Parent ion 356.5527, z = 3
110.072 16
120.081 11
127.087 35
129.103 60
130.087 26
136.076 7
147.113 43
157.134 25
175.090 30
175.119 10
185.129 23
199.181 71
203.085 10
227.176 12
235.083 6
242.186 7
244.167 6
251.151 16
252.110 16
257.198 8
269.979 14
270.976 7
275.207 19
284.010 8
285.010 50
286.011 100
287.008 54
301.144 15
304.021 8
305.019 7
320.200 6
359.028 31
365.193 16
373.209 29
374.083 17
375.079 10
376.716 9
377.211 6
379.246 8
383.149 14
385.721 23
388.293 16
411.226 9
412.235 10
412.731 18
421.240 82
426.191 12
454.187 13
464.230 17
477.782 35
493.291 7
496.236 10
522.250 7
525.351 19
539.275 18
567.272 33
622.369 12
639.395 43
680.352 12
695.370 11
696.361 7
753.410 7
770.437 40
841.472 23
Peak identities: y1 +K at 147.113, y2 +K at 275.207, y3 +L at 388.293, y4 +H at 525.351, y5 +N at 639.395, y5++ at 320.200, y6 +M at 770.437, y6++ at 385.721, y7 +A at 841.472, y7++ at 421.240, y8++ +L at 477.782, b2 +IL at 227.176, b6 at 680.352, y1-H2O at 129.103, y1-NH3 at 130.087, y2-H2O at 257.198, y5-NH3 at 622.369, y6-NH3 at 753.410, y6-NH3++ at 377.211, y7-NH3++ at 412.731, a2 at 199.181, internal NHL at 365.193, internal HLK at 379.246, internal MNH at 383.149, internal AMNH at 454.187, internal NHLK at 493.291, internal MNHL at 496.236, H immonium at 110.072
Likeliest peptide: ILAMNHLKK
Assignment confidence: 99%
Chemical formula: C48H86N14O11S
Calculated mass: 1066.6321 Da
Precursor mass error: +3.9 ppm
Cleavages seen: 8 of 8
Protein: HEAT repeat-containing protein 1 (HEATR1, Q9H583)
Residues: 496-504
Taxon: Homo sapiens

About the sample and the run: The sample comes from Homo sapiens. The proteins had been digested by trypsin. Tandem mass spectra were obtained by HCD.